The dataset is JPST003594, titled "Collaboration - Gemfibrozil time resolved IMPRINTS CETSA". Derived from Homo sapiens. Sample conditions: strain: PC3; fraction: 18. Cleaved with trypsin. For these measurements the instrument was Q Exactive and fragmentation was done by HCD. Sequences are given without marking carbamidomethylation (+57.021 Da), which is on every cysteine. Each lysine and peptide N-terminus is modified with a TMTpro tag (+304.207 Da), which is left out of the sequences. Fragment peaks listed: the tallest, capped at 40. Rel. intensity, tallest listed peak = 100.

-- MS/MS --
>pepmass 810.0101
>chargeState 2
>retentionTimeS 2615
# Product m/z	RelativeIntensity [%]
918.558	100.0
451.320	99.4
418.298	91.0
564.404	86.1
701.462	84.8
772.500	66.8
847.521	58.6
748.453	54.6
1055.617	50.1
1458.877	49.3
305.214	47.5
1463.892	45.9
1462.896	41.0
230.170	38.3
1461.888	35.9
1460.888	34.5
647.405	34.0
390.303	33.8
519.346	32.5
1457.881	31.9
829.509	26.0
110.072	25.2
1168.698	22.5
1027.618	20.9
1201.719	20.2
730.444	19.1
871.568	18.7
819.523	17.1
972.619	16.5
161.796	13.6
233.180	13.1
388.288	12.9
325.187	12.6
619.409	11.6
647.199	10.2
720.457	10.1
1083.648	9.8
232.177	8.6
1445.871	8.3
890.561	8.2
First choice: LTQTVAHLK, 99%
Mods: only the fixed ones
Calculated mass: 1618.0063 Da
Intensity explained: 75%
Organism: Homo sapiens
Measured neutral mass: 1618.006 Da
Order not shown by the fragments: none
Fragment ions:
110.072 → immonium H
305.214 → whole tag
390.303 → a(1)
418.298 → b(1)
451.320 → y(1)
519.346 → b(2)
564.404 → y(2)
619.409 → a(3)
647.405 → b(3)
701.462 → y(3)
720.457 → a(4)
730.444 → b(4)-H2O
748.453 → b(4)
772.500 → y(4)
819.523 → a(5)
829.509 → b(5)-H2O
847.521 → b(5)
871.568 → y(5)
890.561 → a(6)
918.558 → b(6)
972.619 → y(6)
1027.618 → a(7)
1055.617 → b(7)
1083.648 → y(7)-NH3
1168.698 → b(8)
1201.719 → y(8)